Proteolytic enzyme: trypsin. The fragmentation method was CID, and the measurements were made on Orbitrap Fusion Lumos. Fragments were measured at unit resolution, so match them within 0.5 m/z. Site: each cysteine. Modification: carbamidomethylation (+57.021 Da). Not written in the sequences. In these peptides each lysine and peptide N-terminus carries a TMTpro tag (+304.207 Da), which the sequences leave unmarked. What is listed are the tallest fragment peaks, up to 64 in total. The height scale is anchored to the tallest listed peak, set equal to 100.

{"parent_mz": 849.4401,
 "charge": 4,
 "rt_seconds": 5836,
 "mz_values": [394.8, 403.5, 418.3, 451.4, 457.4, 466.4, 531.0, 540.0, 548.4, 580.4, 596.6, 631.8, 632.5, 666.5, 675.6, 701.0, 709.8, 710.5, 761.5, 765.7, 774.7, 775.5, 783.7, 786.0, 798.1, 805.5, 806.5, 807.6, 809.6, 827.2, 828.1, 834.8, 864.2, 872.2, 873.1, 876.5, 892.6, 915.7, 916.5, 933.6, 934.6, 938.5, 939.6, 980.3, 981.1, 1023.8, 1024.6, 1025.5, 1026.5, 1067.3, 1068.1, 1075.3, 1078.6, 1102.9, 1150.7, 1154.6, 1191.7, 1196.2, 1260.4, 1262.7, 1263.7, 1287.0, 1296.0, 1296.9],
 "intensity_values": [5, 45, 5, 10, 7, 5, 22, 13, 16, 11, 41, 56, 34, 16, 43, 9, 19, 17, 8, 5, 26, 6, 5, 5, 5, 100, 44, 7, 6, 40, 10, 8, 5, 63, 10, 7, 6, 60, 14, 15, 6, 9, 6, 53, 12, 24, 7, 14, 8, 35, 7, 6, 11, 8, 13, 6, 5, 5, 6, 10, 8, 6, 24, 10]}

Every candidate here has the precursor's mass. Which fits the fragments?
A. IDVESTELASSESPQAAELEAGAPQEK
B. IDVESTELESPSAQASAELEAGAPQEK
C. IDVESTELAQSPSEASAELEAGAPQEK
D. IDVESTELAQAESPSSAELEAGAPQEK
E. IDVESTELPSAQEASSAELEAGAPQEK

The answer is A. Compare the matched b and y ions: 18 for A, 12 for B, 14 for C, 14 for D and 12 for E.

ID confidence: 0.99
Interpreted peaks: 451.4: y1 | 580.4: y2 | 805.5: y4 | 403.5: y4++ | 876.5: y5 | 933.6: y6 | 872.2: y14++ | 915.7: y15++ | 980.3: y16++ | 1023.8: y17++ | 1067.3: y18++ | 1102.9: y19++ | 418.3: b1 | 632.5: b3 | 761.5: b4 | 1078.6: b7 | 540.0: b7++ | 1191.7: b8 | 596.6: b8++ | 1262.7: b9 | 675.6: b10++ | 827.2: b13++ | 1075.3: b18++ | 1196.2: b20++ | 1260.4: b22++ | 1296.0: b23++ | 806.5: y4 M+1 | 934.6: y6 M+1 | 1263.7: b9 M+1